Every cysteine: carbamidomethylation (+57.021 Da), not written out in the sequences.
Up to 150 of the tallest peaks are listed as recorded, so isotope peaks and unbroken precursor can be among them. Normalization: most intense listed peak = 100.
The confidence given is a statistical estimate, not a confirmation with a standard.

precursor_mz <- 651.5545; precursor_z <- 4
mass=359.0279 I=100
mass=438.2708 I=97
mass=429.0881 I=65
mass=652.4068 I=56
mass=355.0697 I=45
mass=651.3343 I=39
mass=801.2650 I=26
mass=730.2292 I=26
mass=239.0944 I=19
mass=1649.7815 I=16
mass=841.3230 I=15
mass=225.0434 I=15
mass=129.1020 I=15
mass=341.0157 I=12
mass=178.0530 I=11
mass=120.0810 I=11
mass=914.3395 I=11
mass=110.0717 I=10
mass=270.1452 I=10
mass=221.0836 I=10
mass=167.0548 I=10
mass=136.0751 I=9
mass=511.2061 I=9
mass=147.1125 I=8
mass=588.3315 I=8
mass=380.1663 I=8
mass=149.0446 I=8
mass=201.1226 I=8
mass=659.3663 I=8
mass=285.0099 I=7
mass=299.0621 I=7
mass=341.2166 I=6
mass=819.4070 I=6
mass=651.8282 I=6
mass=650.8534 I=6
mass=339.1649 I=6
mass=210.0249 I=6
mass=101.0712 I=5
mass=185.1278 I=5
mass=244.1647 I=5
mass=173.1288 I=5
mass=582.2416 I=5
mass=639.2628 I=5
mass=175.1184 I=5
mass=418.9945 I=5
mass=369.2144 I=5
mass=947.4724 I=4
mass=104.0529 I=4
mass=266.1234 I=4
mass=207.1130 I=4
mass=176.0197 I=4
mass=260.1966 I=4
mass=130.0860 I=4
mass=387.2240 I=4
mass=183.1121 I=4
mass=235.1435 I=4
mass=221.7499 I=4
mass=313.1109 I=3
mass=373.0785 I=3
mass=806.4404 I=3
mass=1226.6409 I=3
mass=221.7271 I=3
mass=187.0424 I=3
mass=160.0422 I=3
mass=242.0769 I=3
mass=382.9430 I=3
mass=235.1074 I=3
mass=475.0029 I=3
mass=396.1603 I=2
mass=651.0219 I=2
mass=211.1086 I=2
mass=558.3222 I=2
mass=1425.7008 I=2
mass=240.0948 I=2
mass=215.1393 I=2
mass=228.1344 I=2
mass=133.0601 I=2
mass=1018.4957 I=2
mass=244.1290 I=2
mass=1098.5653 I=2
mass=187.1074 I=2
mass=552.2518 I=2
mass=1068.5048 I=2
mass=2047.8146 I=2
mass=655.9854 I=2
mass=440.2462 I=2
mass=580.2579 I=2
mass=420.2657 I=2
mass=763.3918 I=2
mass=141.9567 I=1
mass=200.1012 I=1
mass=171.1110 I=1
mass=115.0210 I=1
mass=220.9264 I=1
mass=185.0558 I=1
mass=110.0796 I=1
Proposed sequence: HQNMAGSDIGDNHKEYFAGEAALK (99%)
Modified residues: none
Calculated monoisotopic mass: 2602.1870 Da
Precursor error: +0.7 ppm
Bonds covered: 13 of 23
Residues the ladder does not order: H1-Q2, S7-D8, G10-H13, K14-Y16, G19-A22
Fragment matches:
- 147.1125: y1+ +K
- 260.1966: y2+ +L
- 588.3315: y6+
- 659.3663: y7+ +A
- 806.4404: y8+ +F
- 1226.6409: y11+ +KEY
- 1649.7815: y15+
- 266.1234: b2+ +HQ
- 380.1663: b3+ +N
- 511.2061: b4+ +M
- 582.2416: b5+ +A
- 639.2628: b6+ +G
- 841.3230: b8+ +SD
- 129.1020: y1-H2O+
- 130.0860: y1-NH3+
- 101.0712: immonium Q
- 104.0529: immonium M
- 110.0717: immonium H
- 120.0810: immonium F
- 136.0751: immonium Y

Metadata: The peptides result from digestion with trypsin. The mass spectrometer used for acquisition was Orbitrap Fusion. The software merged each recognised isotope cluster into one peak at charge 1.